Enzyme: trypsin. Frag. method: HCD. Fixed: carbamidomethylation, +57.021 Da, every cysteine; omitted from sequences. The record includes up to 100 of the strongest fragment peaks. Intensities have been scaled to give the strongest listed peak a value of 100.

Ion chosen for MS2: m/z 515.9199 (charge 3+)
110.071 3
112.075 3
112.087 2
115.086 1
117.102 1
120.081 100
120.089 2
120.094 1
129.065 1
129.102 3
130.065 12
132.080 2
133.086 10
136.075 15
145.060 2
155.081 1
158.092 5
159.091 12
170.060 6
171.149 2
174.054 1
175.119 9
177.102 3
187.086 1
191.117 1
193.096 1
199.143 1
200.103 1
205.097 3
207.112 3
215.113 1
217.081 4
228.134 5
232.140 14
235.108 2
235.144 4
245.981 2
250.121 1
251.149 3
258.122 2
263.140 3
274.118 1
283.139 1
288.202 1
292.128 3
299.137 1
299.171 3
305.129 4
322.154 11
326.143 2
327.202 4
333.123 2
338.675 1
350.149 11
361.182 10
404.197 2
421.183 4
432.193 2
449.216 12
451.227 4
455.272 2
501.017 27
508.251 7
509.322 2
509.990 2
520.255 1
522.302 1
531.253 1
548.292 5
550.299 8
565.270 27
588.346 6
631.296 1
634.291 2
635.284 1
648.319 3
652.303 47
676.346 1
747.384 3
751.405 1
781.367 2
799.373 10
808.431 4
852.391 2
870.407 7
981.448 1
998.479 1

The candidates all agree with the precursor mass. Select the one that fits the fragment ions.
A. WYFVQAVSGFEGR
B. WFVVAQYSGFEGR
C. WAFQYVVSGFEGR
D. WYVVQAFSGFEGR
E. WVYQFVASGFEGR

WYVVQAFSGFEGR, labeled D.

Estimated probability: 0.99
Peak assignments: 175.12 = y1 +R; 232.14 = y2 +G; 361.18 = y3 +E; 508.25 = y4 +F; 565.27 = y5 +G; 283.14 = y5(2+); 652.30 = y6 +S; 799.37 = y7 +F; 870.41 = y8 +A; 998.48 = y9 +Q; 350.15 = b2 +WY; 449.22 = b3 +V; 548.29 = b4 +V; 676.35 = b5 +Q; 747.38 = b6 +A; 158.09 = y1-NH3; 215.11 = y2-NH3; 634.29 = y6-H2O; 635.28 = y6-NH3; 781.37 = y7-H2O; 852.39 = y8-H2O; 981.45 = y9-NH3; 322.15 = a2; 145.06 = int SG; 171.15 = int VV-CO; 177.10 = int GF-CO; 199.14 = int VV; 200.10 = int QA; 205.10 = int GF; 207.11 = int FS-CO; 228.13 = int VQ; 235.11 = int FS; 235.14 = int YV-CO; 263.14 = int YV; 274.12 = int FSG-H2O; 292.13 = int FSG; 299.17 = int VQA; 327.20 = int VVQ; 112.09 = imm. R-NH3; 120.08 = imm. F; 136.08 = imm. Y; 159.09 = imm. W